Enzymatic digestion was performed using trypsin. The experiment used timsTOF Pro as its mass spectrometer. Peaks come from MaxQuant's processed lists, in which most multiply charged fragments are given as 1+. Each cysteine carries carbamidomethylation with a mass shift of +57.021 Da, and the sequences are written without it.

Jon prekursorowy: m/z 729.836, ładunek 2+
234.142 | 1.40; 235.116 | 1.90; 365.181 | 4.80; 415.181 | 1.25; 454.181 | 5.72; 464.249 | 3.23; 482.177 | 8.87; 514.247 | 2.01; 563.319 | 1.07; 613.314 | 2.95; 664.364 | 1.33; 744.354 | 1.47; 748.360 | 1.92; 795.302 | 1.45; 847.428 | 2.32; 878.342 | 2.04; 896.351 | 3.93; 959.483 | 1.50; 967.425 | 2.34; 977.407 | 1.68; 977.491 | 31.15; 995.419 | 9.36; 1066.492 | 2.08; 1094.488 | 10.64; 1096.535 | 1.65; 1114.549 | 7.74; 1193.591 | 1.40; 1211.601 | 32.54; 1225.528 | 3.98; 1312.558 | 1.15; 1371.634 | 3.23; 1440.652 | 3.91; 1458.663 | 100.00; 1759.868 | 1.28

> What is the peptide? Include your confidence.
#1 SCPHPSETVVMSK [99%]

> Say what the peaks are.
m/z 234.142: y2+
m/z 235.116: internal PH
m/z 365.181: y3+
m/z 415.181: internal PSET
m/z 454.181: a4+
m/z 464.249: y4+
m/z 482.177: b4+
m/z 514.247: internal PSETV
m/z 563.319: y5+
m/z 613.314: internal PSETVV
m/z 664.364: y6+
m/z 795.302: b7+
m/z 878.342: b8-H2O+
m/z 896.351: b8+
m/z 959.483: y9-H2O+
m/z 967.425: a9+
m/z 977.407: b9-H2O+
m/z 977.491: y9+
m/z 995.419: b9+
m/z 1066.492: a10+
m/z 1094.488: b10+
m/z 1096.535: y10-H2O+
m/z 1114.549: y10+
m/z 1193.591: y11-H2O+
m/z 1211.601: y11+
m/z 1225.528: b11+
m/z 1312.558: b12+
m/z 1371.634: y12+
m/z 1458.663: prec+